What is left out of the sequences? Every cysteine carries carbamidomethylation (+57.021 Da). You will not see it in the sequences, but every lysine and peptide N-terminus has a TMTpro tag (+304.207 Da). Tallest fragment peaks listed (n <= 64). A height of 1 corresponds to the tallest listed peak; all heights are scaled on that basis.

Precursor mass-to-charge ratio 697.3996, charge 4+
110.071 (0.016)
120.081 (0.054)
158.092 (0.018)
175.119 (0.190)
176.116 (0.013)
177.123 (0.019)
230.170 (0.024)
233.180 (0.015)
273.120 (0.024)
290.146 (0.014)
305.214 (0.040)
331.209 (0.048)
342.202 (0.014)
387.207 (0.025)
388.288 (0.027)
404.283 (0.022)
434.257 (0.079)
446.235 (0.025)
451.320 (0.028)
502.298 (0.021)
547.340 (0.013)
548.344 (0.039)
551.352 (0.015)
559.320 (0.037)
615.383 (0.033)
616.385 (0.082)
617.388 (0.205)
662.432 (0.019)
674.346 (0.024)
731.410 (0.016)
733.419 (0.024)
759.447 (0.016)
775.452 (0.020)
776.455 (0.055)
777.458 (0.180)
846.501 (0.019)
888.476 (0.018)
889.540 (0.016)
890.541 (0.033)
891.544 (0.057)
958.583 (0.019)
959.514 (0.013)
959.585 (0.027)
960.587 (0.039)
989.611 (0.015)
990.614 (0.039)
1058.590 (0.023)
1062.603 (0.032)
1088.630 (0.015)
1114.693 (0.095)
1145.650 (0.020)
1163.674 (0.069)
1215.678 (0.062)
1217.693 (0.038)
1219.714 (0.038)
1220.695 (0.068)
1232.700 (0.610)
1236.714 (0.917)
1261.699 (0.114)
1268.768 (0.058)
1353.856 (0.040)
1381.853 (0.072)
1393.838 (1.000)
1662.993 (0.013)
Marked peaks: y1+ 175.119 | y3+ 331.209 | y4+ 446.235 | y5+ 559.320 | y6+ 674.346 | y8+ 888.476 | y9+ 959.514 | b1+ 404.283 | b2+ 551.352 | b4+ 1114.693 | b6+ 1268.768 | b7+ 1381.853 | y1-NH3+ 158.092 | b10-H2O+ 1662.993 | a7+ 1353.856 | immonium F 120.081 | cleaved tag 305.214
Assignment: VFMKPGLPTTFATLDIDGVR [90%]
Theoretical neutral mass: 2785.5698 Da; Precursor error: -0.2 ppm; Matched intensity: 15%; Cleavages seen: 12 of 19; Taxon: Rattus norvegicus

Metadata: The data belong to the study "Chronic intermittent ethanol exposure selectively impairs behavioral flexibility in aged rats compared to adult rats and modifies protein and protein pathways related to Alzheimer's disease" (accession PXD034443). The biological source of the sample is Rattus norvegicus. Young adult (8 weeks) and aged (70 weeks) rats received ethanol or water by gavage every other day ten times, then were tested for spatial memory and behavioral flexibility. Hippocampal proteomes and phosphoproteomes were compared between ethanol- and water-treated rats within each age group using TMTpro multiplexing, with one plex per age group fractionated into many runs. Sample details: material: hippocampus; time: young adult (8 weeks old at start); tmt mix: ethanol gavage and water gavage rats; fraction: 23. Digest: trypsin. Analysis was carried out on Q Exactive HF.